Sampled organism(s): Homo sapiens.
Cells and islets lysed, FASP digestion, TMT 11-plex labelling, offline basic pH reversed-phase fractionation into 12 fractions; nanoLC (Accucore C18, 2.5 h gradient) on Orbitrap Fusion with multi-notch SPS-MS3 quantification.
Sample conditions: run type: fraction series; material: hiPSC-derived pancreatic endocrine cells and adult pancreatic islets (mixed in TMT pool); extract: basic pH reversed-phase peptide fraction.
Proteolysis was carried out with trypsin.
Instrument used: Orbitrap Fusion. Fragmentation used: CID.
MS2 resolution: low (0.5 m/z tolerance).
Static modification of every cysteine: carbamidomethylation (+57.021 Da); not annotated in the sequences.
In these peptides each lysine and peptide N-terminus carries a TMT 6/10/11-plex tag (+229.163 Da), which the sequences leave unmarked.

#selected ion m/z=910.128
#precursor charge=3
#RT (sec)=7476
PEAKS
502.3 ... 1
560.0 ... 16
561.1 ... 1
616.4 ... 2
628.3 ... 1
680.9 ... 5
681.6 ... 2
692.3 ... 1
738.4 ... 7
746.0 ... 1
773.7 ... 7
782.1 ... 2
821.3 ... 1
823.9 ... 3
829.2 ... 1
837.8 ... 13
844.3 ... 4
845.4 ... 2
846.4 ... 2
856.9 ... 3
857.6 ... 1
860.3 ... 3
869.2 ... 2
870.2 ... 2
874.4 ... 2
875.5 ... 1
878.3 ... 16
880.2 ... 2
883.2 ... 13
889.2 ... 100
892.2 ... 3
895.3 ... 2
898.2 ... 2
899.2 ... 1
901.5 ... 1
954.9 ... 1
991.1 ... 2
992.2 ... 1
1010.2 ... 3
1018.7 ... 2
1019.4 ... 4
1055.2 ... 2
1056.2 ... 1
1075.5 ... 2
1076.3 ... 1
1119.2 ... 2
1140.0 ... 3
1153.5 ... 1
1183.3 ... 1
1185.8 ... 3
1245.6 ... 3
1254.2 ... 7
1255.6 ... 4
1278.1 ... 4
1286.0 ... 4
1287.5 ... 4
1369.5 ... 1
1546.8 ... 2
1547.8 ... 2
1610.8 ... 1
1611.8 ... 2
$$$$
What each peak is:
560.0,b5++
680.9,b7++
773.7,b9++
837.8,b10++
1010.2,b13-H2O++
1075.5,b14++
1140.0,b15++
1185.8,y17++
Sequence: ETWKDLENAQFSEIQM(ox)ER
Confidence in the match: secure
Modifications: oxidation on M16; Molecular formula: C113[13C]8H188N28[15N]2O39S; Calculated monoisotopic mass: 2727.3580 Da; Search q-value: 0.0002; Protein match: Thiol S-methyltransferase TMT1B (TMT1B, Q6UX53); Location: 207-224; Measured neutral mass: 2727.362 Da; Residues the ladder does not order: T2-D5, L6-E7, N8-A9, F11-I14, M16-R18